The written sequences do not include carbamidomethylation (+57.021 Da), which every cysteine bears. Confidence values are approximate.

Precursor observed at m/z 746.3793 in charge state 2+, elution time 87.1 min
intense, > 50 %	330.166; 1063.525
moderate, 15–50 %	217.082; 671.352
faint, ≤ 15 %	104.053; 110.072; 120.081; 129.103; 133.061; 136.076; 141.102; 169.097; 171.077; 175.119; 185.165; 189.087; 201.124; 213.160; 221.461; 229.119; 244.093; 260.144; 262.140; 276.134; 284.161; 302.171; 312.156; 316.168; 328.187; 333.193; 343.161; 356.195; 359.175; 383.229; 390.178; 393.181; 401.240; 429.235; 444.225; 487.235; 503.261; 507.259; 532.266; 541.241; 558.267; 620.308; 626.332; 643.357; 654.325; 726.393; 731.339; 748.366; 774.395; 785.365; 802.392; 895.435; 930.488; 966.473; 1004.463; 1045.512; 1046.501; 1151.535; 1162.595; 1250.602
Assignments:
- 262.140: y2
- 393.181: y3
- 620.308: y5
- 748.366: y6
- 895.435: y7
- 966.473: y8
- 1063.525: y9
- 532.266: y9++
- 1162.595: y10
- 217.082: b2
- 330.166: b3
- 429.235: b4
- 731.339: y6-NH3
- 1045.512: y9-H2O
- 1046.501: y9-NH3
- 312.156: b3-H2O
- 671.352: b12-NH3++
- 189.087: a2
- 302.171: a3
- 401.240: a4
- 141.102: PA-CO internal
- 169.097: PA internal
- 185.165: LV-CO internal
- 201.124: DL-CO internal
- 213.160: LV internal
- 229.119: DL internal
- 260.144: MK internal
- 276.134: FQ internal
- 316.168: PAF internal
- 328.187: DLV internal
- 356.195: QNL internal
- 359.175: NLM internal
- 390.178: FQN internal
- 444.225: PAFQ internal
- 487.235: QNLM internal
- 503.261: FQNL internal
- 558.267: PAFQN internal
- 104.053: imm. M
- 120.081: imm. F
Interpretation: TDLVPAFQNLMKD
Chance of being right: 0.99
Bonds covered: 9 of 12
Organism: Homo sapiens
Measured neutral mass: 1490.744 Da

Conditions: The sample material stems from Homo sapiens. Sample details: material: bladder tissue; method: LC-MS/MS, Q Exactive HF. The peptide ions were fragmented by HCD.